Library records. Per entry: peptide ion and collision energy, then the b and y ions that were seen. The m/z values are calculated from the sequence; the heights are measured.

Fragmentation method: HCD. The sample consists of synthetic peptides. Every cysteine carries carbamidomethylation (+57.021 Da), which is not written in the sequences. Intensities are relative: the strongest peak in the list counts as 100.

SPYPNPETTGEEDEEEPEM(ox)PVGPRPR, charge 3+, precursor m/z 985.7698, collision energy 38
175.119 10 (y1)
185.092 100 (b2)
272.172 25 (y2)
291.677 4 (y5 2+)
348.155 34 (b3)
389.738 13 (y7 2+)
445.208 6 (b4)
463.255 2 (y8 2+)
525.326 8 (y4)
559.251 7 (b5)
576.303 15 (y10 2+)
582.347 12 (y5)
769.867 8 (y13 2+)
778.468 18 (y7)
891.902 3 (y15 2+)
984.934 4 (y17 2+)
1035.458 3 (y18 2+)
1085.981 6 (y19 2+)
1199.029 5 (y21 2+)

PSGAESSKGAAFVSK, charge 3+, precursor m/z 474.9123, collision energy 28
147.113 8 (y1)
185.092 8 (b2)
234.145 18 (y2)
242.114 2 (b3)
313.151 3 (b4)
333.213 4 (y3)
372.680 1 (b8 2+)
401.190 1 (b9 2+)
404.240 3 (y8 2+)
436.709 1 (b10 2+)
442.193 6 (b5)
447.756 2 (y9 2+)
472.228 2 (b11 2+)
480.282 3 (y4)
491.272 8 (y10 2+)
529.225 3 (b6)
545.762 4 (b12 2+)
551.319 4 (y5)
555.793 4 (y11 2+)
591.312 4 (y12 2+)
595.296 2 (b13 2+)
616.257 3 (b7)
619.822 39 (y13 2+)
622.356 3 (y6)
638.812 2 (b14 2+)
663.338 100 (y14 2+)
679.377 26 (y7)
744.352 1 (b8)
801.374 1 (b9)
807.472 2 (y8)
872.411 1 (b10)
894.504 3 (y9)
943.448 1 (b11)
981.536 3 (y10)
1090.516 2 (b12)
1110.579 1 (y11)

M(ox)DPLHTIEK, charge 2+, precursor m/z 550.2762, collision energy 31
147.113 22 (y1)
263.070 50 (b2)
276.155 14 (y2)
314.177 4 (y5 2+)
356.160 1 (b6 2+)
360.122 6 (b3)
389.239 5 (y3)
412.702 1 (b7 2+)
419.245 81 (y7 2+)
473.206 4 (b4)
476.759 5 (y8 2+)
490.287 20 (y4)
610.265 8 (b5)
627.346 31 (y5)
711.313 8 (b6)
740.430 12 (y6)
824.397 5 (b7)
837.483 100 (y7)
952.510 12 (y8)
953.440 14 (b8)

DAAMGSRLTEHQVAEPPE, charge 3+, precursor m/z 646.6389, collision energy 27
148.060 19 (y1)
187.071 8 (b2)
245.113 39 (y2)
258.108 6 (b3)
342.166 53 (y3)
516.743 3 (b10 2+)
585.272 4 (b11 2+)
649.301 28 (b12 2+)
698.836 23 (b13 2+)
734.354 28 (b14 2+)
798.875 100 (b15 2+)
847.402 28 (b16 2+)

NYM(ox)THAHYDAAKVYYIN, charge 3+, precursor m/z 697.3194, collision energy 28
133.061 100 (y1)
246.145 30 (y2)
278.114 21 (b2)
409.208 2 (y3)
425.149 9 (b3)
436.179 13 (b7 2+)
517.711 5 (b8 2+)
572.271 7 (y4)
575.225 11 (b9 2+)
610.743 6 (b10 2+)
646.262 11 (b11 2+)
678.833 6 (y11 2+)
710.309 12 (b12 2+)
714.351 2 (y12 2+)
734.293 7 (b6)
759.843 14 (b13 2+)
782.881 5 (y13 2+)
799.435 3 (y6)
833.405 10 (y14 2+)
841.375 16 (b14 2+)
870.472 4 (y7)
871.352 15 (b7)
906.922 13 (y15 2+)
922.907 17 (b15 2+)
941.509 4 (y8)
979.449 8 (b16 2+)
1034.415 3 (b8)
1056.536 6 (y9)
1219.599 3 (y10)
1291.516 10 (b11)

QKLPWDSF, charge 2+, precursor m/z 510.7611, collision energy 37
166.086 100 (y1)
253.118 48 (y2)
257.161 7 (b2)
368.145 1 (y3)
370.245 33 (b3)
651.277 8 (y5)
653.377 2 (b5)
764.361 1 (y6)
768.404 1 (b6)
855.436 1 (b7)

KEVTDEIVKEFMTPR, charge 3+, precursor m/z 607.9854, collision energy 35
175.119 39 (y1)
258.145 10 (b2)
272.172 17 (y2)
357.213 13 (b3)
373.219 14 (y3)
454.737 25 (y7 2+)
504.260 36 (y4)
560.813 3 (y9 2+)
573.288 8 (b5)
586.314 7 (b10 2+)
625.334 10 (y10 2+)
651.328 71 (y5)
682.848 12 (y11 2+)
702.330 27 (b6)
733.371 31 (y12 2+)
780.371 100 (y6)
782.906 28 (y13 2+)
815.415 27 (b7)
847.427 27 (y14 2+)
908.466 67 (y7)
914.483 19 (b8)
1007.534 38 (y8)
1120.618 6 (y9)
1364.688 3 (y11)

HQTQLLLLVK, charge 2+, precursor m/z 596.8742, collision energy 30
147.113 62 (y1)
246.181 57 (y2)
266.125 87 (b2)
304.661 4 (b5 2+)
359.265 26 (y3)
361.203 28 (b6 2+)
367.172 8 (b3)
417.745 35 (b7 2+)
472.349 18 (y4)
474.287 9 (b8 2+)
495.231 5 (b4)
528.345 3 (y9 2+)
585.433 10 (y5)
608.315 21 (b5)
698.517 8 (y6)
826.576 13 (y7)
834.483 96 (b7)
927.624 100 (y8)
947.567 62 (b8)
1046.636 18 (b9)
1055.682 56 (y9)

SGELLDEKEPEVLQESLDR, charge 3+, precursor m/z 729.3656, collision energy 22
145.061 10 (b2)
175.119 12 (y1)
274.103 58 (b3)
374.185 11 (y6 2+)
387.187 41 (b4)
403.230 8 (y3)
430.727 37 (y7 2+)
480.261 16 (y8 2+)
490.262 46 (y4)
500.271 32 (b5)
593.309 40 (y10 2+)
614.291 42 (b11 2+)
615.298 18 (b6)
619.305 71 (y5)
663.825 73 (b12 2+)
720.367 64 (b13 2+)
721.878 13 (y12 2+)
744.341 11 (b7)
747.363 100 (y6)
784.396 25 (b14 2+)
786.399 28 (y13 2+)
843.913 100 (y14 2+)
848.917 15 (b15 2+)
860.447 48 (y7)
892.433 13 (b16 2+)
900.455 100 (y15 2+)
956.997 39 (y16 2+)
959.516 15 (y8)
1001.479 37 (b9)
1227.574 25 (b11)
1326.642 23 (b12)
1439.726 8 (b13)

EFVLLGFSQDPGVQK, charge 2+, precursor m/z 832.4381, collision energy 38
147.113 5 (y1)
275.171 11 (y2)
277.118 67 (b2)
374.240 4 (y3)
376.187 32 (b3)
431.261 6 (y4)
489.271 4 (b4)
528.314 100 (y5)
643.341 5 (y6)
771.400 1 (y7)
858.432 5 (y8)
1005.500 3 (y9)
1062.521 10 (y10)
1175.605 3 (y11)
1288.690 1 (y12)

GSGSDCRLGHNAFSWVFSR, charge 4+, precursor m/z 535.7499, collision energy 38
145.061 14 (b2)
175.119 26 (y1)
205.113 3 (y3 2+)
262.151 18 (y2)
391.203 6 (y6 2+)
409.219 100 (y3)
508.288 46 (y4)
514.222 11 (b10 2+)
571.244 27 (b11 2+)
606.762 25 (b12 2+)
680.297 6 (b13 2+)
694.367 17 (y5)
720.273 3 (b7)
723.813 5 (b14 2+)
781.399 29 (y6)
833.357 3 (b8)
890.378 5 (b9)
928.468 18 (y7)
999.505 6 (y8)
1027.437 4 (b10)
1113.548 4 (y9)
1141.480 1 (b11)